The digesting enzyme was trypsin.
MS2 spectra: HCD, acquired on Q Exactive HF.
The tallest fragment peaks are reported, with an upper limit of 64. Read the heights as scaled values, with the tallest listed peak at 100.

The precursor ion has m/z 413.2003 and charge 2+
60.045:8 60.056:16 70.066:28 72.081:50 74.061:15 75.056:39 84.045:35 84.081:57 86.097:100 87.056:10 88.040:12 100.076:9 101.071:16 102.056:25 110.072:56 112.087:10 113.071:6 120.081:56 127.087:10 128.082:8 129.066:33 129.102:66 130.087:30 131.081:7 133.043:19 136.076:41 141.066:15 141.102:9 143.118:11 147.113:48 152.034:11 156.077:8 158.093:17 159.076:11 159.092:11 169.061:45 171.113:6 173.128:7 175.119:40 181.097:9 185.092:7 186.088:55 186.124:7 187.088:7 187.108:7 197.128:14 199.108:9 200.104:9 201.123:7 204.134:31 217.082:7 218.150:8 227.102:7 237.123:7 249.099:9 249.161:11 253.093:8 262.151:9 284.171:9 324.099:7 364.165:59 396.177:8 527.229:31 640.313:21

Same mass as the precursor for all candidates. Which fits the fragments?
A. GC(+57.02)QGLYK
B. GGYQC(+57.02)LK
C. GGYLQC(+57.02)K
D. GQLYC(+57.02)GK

(D)

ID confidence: 99%
Annotated peaks: 147.11 = y1; 204.13 = y2; 364.17 = y3; 527.23 = y4; 640.31 = y5; 186.09 = b2; 129.10 = y1-H2O; 130.09 = y1-NH3; 186.12 = y2-H2O; 187.11 = y2-NH3; 169.06 = b2-NH3; 158.09 = a2; 84.05 = immonium Q-NH3; 84.08 = immonium K-NH3; 86.10 = immonium L/I; 101.07 = immonium Q; 133.04 = immonium C(cam); 136.08 = immonium Y